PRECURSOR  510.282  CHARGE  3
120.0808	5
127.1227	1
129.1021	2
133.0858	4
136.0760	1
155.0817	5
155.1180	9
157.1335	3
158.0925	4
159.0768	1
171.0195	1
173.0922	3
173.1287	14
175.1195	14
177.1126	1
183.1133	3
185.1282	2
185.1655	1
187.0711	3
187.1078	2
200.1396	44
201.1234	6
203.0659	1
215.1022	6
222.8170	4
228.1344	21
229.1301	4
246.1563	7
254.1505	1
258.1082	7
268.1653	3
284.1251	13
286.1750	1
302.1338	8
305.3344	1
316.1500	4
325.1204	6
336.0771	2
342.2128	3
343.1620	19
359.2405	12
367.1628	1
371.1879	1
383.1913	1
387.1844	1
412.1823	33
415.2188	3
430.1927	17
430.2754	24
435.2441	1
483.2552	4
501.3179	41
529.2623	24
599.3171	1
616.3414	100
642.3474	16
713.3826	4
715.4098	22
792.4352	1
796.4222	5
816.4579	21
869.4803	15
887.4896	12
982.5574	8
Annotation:
y1: 175.1195
y2: 246.1563
y3: 359.2405
y4: 430.2754
y5: 501.3179
y6: 616.3414
y7: 715.4098
y8: 816.4579
y9: 887.4896
b2: 228.1344
b3: 343.1620
b4: 430.1927
b5: 529.2623
b6: 642.3474
b7: 713.3826
y1-17: 158.0925
y2-17: 229.1301
y3-17: 342.2128
y6-17: 599.3171
y9-18: 869.4803
y9-18(2+): 435.2441
b4-18: 412.1823
b8-18: 796.4222
a2: 200.1396
internal AT-18: 155.0817
internal IA-28: 157.1335
internal DA-28: 159.0768
internal AT: 173.0922
internal TV-28: 173.1287
internal TV-18: 183.1133
internal IA: 185.1282
internal DA: 187.0711
internal SV: 187.1078
internal TV: 201.1234
internal DS: 203.0659
internal VD: 215.1022
internal DAA: 258.1082
internal IAT-18: 268.1653
internal VDS-18: 284.1251
internal IAT: 286.1750
internal VDS: 302.1338
internal TVD: 316.1500
internal ATVD: 387.1844
internal DSVI: 415.2188
Possible peptides:
1. [+57.0215]-AVDSVIATVDAALAR: likely, 70%
Neutral mass: 1527.824 Da

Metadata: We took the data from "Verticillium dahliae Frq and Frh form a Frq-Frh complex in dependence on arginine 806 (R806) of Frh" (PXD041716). This one is from Verticillium dahliae JR2. Conditions of this sample: strain: JR2; material: mycelium; medium: simulated xylem medium; time: 2 days; extract: GFP pull-down eluate. The proteins were cleaved with trypsin. Instrument = Q Exactive HF. These are deconvoluted peaks, so an ion of higher charge, the precursor included, can appear at its 1+ m/z.